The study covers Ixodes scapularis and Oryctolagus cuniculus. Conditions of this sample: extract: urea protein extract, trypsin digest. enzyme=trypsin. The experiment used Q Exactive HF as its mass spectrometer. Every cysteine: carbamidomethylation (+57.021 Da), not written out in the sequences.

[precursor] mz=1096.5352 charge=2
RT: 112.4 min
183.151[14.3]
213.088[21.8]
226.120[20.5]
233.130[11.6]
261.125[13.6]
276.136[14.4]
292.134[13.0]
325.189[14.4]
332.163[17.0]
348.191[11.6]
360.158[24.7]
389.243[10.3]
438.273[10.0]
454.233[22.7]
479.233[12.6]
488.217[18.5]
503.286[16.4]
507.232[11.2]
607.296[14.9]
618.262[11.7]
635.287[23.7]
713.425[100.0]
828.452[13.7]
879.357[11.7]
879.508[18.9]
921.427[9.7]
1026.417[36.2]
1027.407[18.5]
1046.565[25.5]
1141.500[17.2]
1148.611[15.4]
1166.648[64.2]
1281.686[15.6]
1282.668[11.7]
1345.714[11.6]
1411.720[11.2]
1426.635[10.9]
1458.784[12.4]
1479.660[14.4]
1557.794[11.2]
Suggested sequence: FPDFQFEDPQLDPINLEK
Estimated confidence: very strong
Modified residues: none; Formula: C102H146N22O32; Calculated monoisotopic mass: 2191.0474 Da; Precursor mass error: +3.9 ppm; Cleavages seen: 9 of 17; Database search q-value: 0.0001; Protein: ATP synthase-coupling factor 6, mitochondrial (8030291, B7PRH9); Residues: 91-108; Taxon: Ixodes scapularis; Observed mass: 2191.056 Da; Order taken from the database: F1-D3, F6-E7, P9-L11, P13-I14, L16-K18
Peak assignments:
213.088: int PD
226.120: int PQ
276.136: int FQ
325.189: int PIN
332.163: a3
360.158: b3
389.243: y3
438.273: int PINL
454.233: int DPQL
479.233: a4
488.217: int PDFQ
503.286: y4
507.232: b4
607.296: a5
618.262: b5-17
635.287: b5
713.425: y6
828.452: y7
1166.648: y10
1281.686: y11
1479.660: b12
1557.794: y13